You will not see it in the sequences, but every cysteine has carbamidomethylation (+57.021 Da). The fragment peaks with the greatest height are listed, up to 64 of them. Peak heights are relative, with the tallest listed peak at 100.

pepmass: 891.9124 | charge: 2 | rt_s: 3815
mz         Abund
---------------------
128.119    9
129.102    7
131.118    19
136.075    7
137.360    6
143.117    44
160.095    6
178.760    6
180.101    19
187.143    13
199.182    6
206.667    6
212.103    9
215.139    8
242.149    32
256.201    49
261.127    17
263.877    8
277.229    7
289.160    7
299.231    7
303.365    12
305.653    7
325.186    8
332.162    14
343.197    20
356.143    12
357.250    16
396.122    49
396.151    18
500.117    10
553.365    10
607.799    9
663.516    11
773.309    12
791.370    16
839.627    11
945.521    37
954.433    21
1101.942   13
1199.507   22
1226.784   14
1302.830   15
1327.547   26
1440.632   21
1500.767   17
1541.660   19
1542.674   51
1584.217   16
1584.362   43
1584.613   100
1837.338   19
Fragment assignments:
y2: 289.160
y6: 791.370
y7: 954.433
y10: 1327.547
y11: 1440.632
b2: 242.149
b3: 343.197
b3-H2O: 325.186
immonium Y: 136.075
Peptide: LQTLEEDYMELENR, probability 90%
Modifications: none
Molecular formula: C75H119N19O29S
Monoisotopic mass: 1781.8142 Da
Share of listed intensity explained: 16%
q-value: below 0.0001
Observed mass: 1781.810 Da
Residues whose order the peaks leave open: L1-Q2, E5-D7, M9-E12, N13-R14

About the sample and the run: Biological source: Schistosoma mansoni. Sample details: material: esophageal fragment of adult worm; time: adult, 45 days after mouse infection. The digestion used trypsin. For these measurements the instrument was Q Exactive HF.